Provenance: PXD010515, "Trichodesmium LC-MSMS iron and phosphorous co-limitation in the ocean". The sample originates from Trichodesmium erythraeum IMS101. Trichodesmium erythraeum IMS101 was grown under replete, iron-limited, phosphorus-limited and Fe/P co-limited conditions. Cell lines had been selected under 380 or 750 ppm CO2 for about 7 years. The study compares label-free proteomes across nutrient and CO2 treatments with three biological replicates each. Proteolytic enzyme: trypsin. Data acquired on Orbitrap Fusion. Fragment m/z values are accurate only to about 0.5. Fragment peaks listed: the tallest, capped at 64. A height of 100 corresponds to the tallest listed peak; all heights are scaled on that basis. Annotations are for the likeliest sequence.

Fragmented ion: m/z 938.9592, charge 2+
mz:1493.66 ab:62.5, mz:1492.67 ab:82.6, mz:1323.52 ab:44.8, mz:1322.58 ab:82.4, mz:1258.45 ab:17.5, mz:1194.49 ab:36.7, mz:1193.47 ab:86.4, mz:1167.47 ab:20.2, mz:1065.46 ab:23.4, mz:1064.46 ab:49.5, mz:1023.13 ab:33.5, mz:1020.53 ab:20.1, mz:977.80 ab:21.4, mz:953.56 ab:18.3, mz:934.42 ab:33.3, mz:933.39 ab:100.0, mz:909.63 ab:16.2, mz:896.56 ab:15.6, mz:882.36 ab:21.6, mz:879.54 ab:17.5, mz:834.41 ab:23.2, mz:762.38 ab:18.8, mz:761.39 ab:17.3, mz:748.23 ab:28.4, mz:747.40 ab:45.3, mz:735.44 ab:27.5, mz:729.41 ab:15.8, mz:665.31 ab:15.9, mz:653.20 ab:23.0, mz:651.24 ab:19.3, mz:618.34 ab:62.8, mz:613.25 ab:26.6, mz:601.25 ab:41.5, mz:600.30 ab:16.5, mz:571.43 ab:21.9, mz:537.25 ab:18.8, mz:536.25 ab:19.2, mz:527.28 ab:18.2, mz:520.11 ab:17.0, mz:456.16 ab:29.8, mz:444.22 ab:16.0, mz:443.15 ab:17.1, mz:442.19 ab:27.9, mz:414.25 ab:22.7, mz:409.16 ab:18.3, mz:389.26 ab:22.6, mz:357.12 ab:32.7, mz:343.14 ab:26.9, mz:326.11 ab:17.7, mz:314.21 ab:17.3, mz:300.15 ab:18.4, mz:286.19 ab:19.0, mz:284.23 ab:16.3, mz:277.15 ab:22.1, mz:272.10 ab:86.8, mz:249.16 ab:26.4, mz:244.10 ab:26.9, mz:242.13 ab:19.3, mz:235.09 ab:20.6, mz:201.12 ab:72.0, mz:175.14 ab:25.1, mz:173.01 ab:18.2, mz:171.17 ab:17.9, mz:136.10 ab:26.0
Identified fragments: 175.14: y1, 389.26: y3, 618.34: y5, 747.40: y6, 933.39: y7, 1064.46: y8, 1193.47: y9, 1322.58: y10, 1492.67: y12, 201.12: b2, 272.10: b3, 442.19: b5, 600.30: y5-H2O, 601.25: y5-NH3, 729.41: y6-H2O, 173.01: a2, 244.10: a3, 414.25: a5, 527.28: a6, 748.23: y6 13C, 934.42: y7 13C, 1065.46: y8 13C, 1194.49: y9 13C, 1323.52: y10 13C, 1493.66: y12 13C
Match: AEALGLEEMWETQTIR (99%)
Chemical formula: C81H129N21O28S
Share of listed intensity explained: 58%
Backbone bonds with an ion: 12 of 15
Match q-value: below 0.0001
Species: Trichodesmium erythraeum